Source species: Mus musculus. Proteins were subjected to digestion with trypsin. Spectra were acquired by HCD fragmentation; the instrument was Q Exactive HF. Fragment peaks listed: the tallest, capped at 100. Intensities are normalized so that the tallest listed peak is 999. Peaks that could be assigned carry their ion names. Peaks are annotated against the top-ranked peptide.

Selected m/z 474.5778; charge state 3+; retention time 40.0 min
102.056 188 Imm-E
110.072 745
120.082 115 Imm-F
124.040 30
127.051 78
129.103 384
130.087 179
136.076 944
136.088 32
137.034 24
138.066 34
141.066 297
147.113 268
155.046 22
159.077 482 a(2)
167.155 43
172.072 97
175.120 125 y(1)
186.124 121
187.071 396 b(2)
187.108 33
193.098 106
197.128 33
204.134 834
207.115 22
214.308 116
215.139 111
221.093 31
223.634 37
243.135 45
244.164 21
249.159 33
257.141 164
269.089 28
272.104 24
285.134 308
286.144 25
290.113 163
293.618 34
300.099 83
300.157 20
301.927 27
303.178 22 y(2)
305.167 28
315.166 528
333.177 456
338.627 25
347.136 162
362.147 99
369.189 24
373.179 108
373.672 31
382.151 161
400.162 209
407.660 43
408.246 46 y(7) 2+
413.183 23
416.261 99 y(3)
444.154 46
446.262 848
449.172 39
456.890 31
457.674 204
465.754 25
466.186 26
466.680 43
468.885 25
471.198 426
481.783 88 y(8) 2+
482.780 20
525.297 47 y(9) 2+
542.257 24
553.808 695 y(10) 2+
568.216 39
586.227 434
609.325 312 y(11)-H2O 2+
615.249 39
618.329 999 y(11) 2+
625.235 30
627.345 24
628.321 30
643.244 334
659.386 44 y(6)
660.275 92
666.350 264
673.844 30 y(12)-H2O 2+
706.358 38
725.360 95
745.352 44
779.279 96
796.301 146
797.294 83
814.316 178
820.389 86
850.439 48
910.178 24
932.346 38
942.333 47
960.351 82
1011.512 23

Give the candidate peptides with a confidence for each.
GEEGSFRGSVLQR, firm, 99%
Probable second peptide in the scan: HFDADGNGYIEGK [z=3] - y(1) 147.113, y(2) 204.134, b(2) 285.134, y(3) 333.177, b(3) 400.162, y(4) 446.262, b(4) 471.198, b(5) 586.227, b(6) 643.244, y(6) 666.350, b(8) 814.316